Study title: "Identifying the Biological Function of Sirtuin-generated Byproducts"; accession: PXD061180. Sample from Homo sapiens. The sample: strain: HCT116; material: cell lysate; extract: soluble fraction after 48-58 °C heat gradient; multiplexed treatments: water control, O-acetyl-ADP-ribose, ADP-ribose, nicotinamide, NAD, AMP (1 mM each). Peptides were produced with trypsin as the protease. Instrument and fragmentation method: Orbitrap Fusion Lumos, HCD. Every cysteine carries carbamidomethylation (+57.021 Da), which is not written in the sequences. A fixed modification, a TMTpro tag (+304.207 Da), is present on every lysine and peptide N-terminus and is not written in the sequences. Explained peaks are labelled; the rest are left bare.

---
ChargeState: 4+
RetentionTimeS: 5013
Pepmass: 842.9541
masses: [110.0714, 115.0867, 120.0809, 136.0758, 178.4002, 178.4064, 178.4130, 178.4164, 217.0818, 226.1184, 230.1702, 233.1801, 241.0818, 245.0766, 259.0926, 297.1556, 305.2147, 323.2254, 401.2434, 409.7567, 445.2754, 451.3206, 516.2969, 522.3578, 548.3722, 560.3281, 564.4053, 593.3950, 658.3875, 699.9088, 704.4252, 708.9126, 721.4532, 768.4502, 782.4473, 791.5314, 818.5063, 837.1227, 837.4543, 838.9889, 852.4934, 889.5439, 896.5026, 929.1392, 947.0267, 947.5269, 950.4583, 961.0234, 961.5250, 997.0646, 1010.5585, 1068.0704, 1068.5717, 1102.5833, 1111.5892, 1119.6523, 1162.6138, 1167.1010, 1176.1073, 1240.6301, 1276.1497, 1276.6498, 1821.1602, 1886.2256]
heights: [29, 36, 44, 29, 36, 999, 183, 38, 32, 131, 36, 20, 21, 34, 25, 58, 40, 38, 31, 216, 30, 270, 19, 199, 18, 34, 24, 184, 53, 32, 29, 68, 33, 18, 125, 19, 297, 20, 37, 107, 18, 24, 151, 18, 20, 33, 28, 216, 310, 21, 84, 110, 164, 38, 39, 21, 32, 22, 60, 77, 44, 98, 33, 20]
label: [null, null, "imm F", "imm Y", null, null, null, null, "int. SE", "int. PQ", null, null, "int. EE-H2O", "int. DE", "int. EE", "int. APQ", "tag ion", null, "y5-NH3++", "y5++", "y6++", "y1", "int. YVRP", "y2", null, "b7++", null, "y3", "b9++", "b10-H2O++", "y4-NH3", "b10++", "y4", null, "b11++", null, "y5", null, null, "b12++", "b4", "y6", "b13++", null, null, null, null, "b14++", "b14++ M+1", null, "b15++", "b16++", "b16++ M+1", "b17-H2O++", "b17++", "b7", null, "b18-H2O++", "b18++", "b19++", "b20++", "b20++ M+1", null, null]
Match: EYVRPGLPVTFIDEVDSEEAPQAAK
Confidence in the match: high
Lower-ranked matches: none in contention
Modified residues: only the fixed ones | Calculated mass: 3367.7797 Da | Explained intensity: 67% | Bond coverage: 18 of 24 | From protein: Taperin (TPRN, Q4KMQ1) | Residues: 447-471 | Species: Homo sapiens | Precursor neutral mass: 3367.787 Da